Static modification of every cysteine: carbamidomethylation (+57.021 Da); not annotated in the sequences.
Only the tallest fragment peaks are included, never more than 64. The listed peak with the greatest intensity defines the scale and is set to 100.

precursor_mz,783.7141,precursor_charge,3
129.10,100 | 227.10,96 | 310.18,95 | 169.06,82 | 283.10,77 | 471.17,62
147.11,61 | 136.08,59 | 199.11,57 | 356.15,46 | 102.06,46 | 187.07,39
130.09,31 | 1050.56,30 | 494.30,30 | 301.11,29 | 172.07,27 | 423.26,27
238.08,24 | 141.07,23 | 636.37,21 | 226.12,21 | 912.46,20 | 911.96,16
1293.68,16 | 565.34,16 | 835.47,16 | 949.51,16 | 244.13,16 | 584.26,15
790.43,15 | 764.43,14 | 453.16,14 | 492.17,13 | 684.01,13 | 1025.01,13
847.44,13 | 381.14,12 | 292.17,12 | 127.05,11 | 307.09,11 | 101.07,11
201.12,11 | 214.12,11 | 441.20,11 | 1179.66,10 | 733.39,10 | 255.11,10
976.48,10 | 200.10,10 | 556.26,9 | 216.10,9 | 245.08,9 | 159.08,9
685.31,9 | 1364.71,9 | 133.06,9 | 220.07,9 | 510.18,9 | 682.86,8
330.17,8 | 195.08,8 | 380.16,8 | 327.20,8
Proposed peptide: EGNPEEDLTADKTNAQAAALYK (prob. 99%)
Formula: C99H157N27O39
Mass error: +3.1 ppm
Protein: Macrophage-capping protein (CAPG, A0A3Q2H7R9)
Neutral mass: 2348.120 Da
Order not fixed by the main ion series: E1-G2, D7-L8, D11-K12
Annotated peaks: y1 = 147.11 | y2 = 310.18 | y3 = 423.26 | y4 = 494.30 | y5 = 565.34 | y6 = 636.37 | y7 = 764.43 | y8 = 835.47 | y9 = 949.51 | y10 = 1050.56 | y12 = 1293.68 | y13 = 1364.71 | y13++ = 682.86 | y14++ = 733.39 | y16++ = 847.44 | y17++ = 911.96 | y18++ = 976.48 | y19++ = 1025.01 | b2 = 187.07 | b3 = 301.11 | y1-H2O = 129.10 | y1-NH3 = 130.09 | y2-H2O = 292.17 | b2-H2O = 169.06 | b3-H2O = 283.10 | b4-H2O = 380.16 | b4-NH3 = 381.14 | b5-NH3 = 510.18 | a1 = 102.06 | a2 = 159.08 | int. GN = 172.07 | int. PE-CO = 199.11 | int. AQ = 200.10 | int. AAA = 214.12 | int. TN = 216.10 | int. PE = 227.10 | int. DK = 244.13 | int. ED = 245.08 | int. AAAL = 327.20 | int. DLT = 330.17 | int. PEE = 356.15 | int. PEED = 471.17 | int. PEEDL = 584.26 | int. PEEDLT = 685.31 | immonium Q = 101.07 | immonium Y = 136.08 | y17++ isotope = 912.46

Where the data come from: The sample material stems from Equus caballus. Recorded for this sample: material: synovial fluid; extract: native (no depletion). The digest was prepared with trypsin. MS used: Q Exactive.